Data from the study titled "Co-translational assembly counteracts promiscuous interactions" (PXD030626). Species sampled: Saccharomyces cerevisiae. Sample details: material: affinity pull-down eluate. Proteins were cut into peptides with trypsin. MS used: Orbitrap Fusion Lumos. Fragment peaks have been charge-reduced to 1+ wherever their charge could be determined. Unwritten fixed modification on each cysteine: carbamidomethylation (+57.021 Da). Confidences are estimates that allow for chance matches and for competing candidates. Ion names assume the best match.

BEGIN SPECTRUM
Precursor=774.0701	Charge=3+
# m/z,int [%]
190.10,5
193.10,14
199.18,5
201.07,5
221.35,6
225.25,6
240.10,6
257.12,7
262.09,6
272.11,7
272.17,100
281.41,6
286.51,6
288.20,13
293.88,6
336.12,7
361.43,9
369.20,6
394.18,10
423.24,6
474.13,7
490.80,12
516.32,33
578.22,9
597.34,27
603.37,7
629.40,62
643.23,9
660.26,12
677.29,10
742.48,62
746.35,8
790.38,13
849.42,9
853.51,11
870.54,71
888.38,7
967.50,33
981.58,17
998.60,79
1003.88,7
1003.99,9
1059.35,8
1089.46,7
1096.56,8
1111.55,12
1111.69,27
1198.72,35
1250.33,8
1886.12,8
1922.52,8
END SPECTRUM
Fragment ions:
mz,ion
288.20,y2+ +LR
516.32,y4+ +EV
629.40,y5+ +I
742.48,y6+ +L
870.54,y7+ +Q
998.60,y8+ +Q
1111.69,y9+ +L
1198.72,y10+ +S
336.12,b3+ +GYD
578.22,b5+ +NQ
677.29,b6+ +V
790.38,b7+ +I
853.51,y7-NH3+
981.58,y8-NH3+
490.80,y8-H2O++
660.26,b6-NH3+
193.10,a2+
257.12,int QQ
262.09,int M[Oxidation]N
Leading candidate: GYDNQVIM[Oxidation]NASLQQLIEVLR [0.99]
Elemental formula: C100H166N28O33S
Matched intensity: 57%
Bond coverage: 12 of 19
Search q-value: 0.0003
Species: Saccharomyces cerevisiae
Neutral mass: 2319.188 Da